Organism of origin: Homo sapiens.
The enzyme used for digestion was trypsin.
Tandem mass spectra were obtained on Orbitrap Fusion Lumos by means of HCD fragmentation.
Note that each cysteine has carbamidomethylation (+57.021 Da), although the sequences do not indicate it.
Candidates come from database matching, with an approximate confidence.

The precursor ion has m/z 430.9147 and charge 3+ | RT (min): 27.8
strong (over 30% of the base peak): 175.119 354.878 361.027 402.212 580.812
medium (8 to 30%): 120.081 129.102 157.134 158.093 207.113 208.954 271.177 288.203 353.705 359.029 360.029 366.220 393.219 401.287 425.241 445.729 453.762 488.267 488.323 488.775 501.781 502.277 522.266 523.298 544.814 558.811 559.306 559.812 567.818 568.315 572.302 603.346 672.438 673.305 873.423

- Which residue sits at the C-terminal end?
  Arginine (R).

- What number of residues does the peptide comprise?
  10 residues in total.

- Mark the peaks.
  {"120.081": "imm. F", "158.093": "y1-NH3+", "175.119": "y1+", "271.177": "y2-NH3+", "288.203": "y2+", "354.878": "y8+++", "393.219": "y9+++", "401.287": "y3+", "402.212": "b6++", "425.241": "prec-NH3+++", "445.729": "b7++", "453.762": "y7++", "488.323": "y4+", "523.298": "y8-NH3++", "558.811": "b9++", "580.812": "y9-NH3++", "603.346": "y5+", "873.423": "b7-NH3+"}

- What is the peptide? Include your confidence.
  LDRFRDSILR
Chance of being right: 99%